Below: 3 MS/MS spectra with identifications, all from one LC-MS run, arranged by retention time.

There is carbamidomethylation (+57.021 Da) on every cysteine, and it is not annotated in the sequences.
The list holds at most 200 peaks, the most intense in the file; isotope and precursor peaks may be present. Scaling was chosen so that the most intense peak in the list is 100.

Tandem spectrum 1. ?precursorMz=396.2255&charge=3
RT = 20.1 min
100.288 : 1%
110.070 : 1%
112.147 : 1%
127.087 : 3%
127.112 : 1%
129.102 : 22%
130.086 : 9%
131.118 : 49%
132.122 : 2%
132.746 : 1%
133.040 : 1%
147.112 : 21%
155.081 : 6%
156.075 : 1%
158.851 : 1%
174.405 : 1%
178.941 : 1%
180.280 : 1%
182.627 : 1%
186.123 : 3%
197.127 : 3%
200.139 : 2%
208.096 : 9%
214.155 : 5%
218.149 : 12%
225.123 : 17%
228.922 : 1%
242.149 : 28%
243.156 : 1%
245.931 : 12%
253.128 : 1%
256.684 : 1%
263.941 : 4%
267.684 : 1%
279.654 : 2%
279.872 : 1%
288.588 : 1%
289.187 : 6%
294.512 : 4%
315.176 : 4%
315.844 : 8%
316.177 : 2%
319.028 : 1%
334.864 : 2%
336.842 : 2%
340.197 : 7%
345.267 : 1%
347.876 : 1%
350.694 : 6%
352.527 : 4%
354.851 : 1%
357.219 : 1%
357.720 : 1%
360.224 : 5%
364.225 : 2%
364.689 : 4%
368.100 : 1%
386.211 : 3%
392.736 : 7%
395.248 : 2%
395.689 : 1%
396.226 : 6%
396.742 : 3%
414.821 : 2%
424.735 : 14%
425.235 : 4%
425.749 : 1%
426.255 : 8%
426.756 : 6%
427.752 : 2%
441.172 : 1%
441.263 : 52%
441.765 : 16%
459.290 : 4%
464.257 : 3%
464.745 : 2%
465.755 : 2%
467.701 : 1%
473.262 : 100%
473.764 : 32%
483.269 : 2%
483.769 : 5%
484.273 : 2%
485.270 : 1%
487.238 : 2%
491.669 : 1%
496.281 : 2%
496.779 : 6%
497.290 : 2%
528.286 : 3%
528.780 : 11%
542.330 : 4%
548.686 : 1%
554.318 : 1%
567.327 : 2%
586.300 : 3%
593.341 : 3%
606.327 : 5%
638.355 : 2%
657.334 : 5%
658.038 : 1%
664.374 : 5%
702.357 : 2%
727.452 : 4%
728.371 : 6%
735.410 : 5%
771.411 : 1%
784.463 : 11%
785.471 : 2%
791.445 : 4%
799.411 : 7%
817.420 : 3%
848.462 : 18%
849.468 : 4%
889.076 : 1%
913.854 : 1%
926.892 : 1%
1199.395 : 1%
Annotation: 473.26 y10++ | 441.26 y10-CH4SO++ | 473.76 y10++ isotope | 242.15 b2 | 129.10 y1-H2O | 147.11 y1 | 848.46 y9 | 225.12 b2-NH3 | 441.77 y10-CH4SO++ isotope | 424.74 y9++ | 218.15 y2 | 784.46 y9-CH4SO | 528.78 y11-NH3++ | 130.09 y1-NH3 | 315.84 y10+++ | 392.74 y9-CH4SO++ | 340.20 internal-PGGK | 155.08 internal-PG | 396.23 prec+++ | 289.19 y3 | 728.37 b7 | 360.22 y4 | 606.33 y6 | 664.37 b7-CH4SO | 214.16 a2 | 791.45 y8 | 849.47 y9 isotope | 364.69 b7++ | 425.24 y9++ isotope | 459.29 y5 | 542.33 y6-CH4SO | 186.12 internal-GK | 586.30 internal-PGGKM(+15.99)V | 127.09 internal-PG-CO | 785.47 y9-CH4SO isotope | 200.14 y2-H2O | 464.75 y10-NH3++ | 316.18 y10+++ isotope
Proposed sequence: LQPGGKM(+15.99)VAAAK
Match probability: 0.99
Cleavages seen: 9 of 11

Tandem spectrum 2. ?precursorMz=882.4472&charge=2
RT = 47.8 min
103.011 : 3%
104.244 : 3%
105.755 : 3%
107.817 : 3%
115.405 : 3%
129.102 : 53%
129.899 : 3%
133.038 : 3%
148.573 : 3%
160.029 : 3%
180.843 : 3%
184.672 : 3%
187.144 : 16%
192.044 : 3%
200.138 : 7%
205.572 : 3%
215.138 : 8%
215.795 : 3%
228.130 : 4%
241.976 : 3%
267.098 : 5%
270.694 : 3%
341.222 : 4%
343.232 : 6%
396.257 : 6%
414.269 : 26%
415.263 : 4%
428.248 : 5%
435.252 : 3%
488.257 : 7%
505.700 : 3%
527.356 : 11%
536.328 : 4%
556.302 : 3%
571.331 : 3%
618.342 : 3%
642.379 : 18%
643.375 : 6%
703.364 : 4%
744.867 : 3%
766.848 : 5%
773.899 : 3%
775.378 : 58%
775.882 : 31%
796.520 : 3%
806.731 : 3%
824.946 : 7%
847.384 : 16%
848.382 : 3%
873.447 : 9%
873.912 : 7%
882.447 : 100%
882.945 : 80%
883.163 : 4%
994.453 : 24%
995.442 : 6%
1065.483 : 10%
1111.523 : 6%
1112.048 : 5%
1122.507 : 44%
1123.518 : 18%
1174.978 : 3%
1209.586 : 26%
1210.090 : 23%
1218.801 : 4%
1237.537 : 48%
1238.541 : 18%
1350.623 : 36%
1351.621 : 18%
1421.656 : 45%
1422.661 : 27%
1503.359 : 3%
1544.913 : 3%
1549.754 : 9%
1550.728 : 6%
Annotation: 882.45 prec++ | 882.95 prec++ isotope | 775.38 y14++ | 1237.54 y11 | 1421.66 y13 | 1122.51 y10 | 1350.62 y12 | 775.88 y14++ isotope | 1422.66 y13 isotope | 414.27 b4 | 994.45 y8 | 1351.62 y12 isotope | 1238.54 y11 isotope | 642.38 b6 | 1123.52 y10 isotope | 847.38 y7 | 187.14 a2 | 527.36 b5 | 1065.48 y9 | 1549.75 y14 | 873.45 prec-H2O++ | 215.14 b2 | 200.14 internal-KA | 488.26 y4 | 343.23 b3 | 396.26 b4-H2O | 428.25 internal-KALD | 773.90 b14++ | 848.38 y7 isotope
Proposed sequence: TIKALDGAFTEENRAQ
Match probability: 0.99
Cleavages seen: 10 of 15

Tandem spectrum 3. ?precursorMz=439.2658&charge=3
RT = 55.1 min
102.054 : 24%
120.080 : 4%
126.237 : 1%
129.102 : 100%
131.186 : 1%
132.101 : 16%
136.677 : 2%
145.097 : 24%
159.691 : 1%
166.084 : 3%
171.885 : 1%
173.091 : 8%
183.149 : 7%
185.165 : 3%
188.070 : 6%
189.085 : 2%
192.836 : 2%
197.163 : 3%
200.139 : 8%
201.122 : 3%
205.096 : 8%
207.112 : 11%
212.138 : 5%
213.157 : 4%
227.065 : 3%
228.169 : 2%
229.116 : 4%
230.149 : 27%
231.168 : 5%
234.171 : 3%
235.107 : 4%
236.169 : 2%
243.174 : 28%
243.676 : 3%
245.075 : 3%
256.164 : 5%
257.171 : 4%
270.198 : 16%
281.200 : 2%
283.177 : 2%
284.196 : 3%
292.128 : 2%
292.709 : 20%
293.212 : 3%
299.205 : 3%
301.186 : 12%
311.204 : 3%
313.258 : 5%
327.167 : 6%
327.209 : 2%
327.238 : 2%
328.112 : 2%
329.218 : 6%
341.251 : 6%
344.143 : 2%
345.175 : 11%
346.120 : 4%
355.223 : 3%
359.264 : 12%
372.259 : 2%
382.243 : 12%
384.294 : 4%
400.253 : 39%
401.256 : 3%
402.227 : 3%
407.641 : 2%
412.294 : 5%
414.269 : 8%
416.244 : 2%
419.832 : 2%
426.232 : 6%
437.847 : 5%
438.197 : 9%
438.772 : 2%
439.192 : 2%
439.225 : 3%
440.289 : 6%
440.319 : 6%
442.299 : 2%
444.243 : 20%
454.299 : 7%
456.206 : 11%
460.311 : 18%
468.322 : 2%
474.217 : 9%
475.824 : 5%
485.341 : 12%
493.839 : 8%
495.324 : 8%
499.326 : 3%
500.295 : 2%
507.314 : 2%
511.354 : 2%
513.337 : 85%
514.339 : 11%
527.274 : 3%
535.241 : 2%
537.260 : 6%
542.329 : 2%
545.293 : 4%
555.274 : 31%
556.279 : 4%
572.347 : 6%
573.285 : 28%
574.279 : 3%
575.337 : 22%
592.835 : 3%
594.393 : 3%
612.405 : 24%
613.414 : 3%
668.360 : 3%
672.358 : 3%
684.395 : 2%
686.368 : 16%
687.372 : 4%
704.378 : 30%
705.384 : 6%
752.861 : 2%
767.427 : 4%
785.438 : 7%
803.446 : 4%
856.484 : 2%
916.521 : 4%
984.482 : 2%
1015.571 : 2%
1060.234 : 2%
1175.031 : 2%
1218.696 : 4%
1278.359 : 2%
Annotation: 513.34 b5 | 400.25 b4 | 704.38 y6 | 612.41 b6 | 102.05 imm(E) | 145.10 a2 | 575.34 y5 | 444.24 internal-DTKV | 460.31 y4 | 686.37 y6-H2O | 132.10 y1 | 485.34 a5 | 359.26 y3 | 382.24 b4-H2O | 301.19 b3 | 514.34 b5 isotope | 345.18 internal-DTK | 474.22 internal-EDTK | 173.09 b2 | 495.32 b5-H2O | 785.44 y7-H2O | 341.25 y3-H2O | 329.22 internal-TKV | 705.38 y6 isotope | 440.32 internal-KVLV | 572.35 y10++ | 327.17 internal-DTK-H2O | 231.17 y2 | 346.12 internal-EDT | 213.16 y2-H2O | 687.37 y6-H2O isotope | 803.45 y7 | 299.21 internal-AKV | 311.20 internal-TKV-H2O | 401.26 b4 isotope | 402.23 y7++ | 594.39 b6-H2O | 372.26 a4 | 283.18 b3-H2O | 328.11 internal-EDT-H2O | 344.14 internal-VED | 442.30 y4-H2O
Proposed sequence: TAKVLVEDTKVL
Match probability: 0.99
Cleavages seen: 10 of 11

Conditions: Biological source: Homo sapiens. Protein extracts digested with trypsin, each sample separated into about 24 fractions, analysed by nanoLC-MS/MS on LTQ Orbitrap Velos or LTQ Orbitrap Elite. Fragmentation used: HCD.